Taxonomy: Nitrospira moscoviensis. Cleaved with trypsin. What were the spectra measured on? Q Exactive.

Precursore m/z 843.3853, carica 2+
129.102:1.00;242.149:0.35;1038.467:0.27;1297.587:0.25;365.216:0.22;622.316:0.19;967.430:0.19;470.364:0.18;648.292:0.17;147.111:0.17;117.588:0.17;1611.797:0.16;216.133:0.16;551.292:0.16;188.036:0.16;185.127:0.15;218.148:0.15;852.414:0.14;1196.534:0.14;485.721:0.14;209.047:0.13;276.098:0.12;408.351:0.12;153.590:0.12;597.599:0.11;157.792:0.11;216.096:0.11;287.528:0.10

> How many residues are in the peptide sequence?
Length: 17 residues.

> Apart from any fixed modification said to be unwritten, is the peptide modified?
Yes. What should be reported: oxidation on M4.

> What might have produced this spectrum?
LAGM[+15.9949]TGTADTEAGEFAK
Confidence: 99%

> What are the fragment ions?
147.111 y1, 218.148 y2, 365.216 y3, 622.316 y6, 852.414 y8, 967.430 y9, 1038.467 y10, 1196.534 y12, 1297.587 y13, 185.127 b2, 242.149 b3, 648.292 b7, 129.102 y1-H2O, 276.098 internal-AGM[+15.9949]

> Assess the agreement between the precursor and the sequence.
The calculated m/z equals 843.3880; accordingly, the error equals -3.2 ppm.

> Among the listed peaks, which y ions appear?
y1, y2, y3, y6, y8, y9, y10, y12 and y13.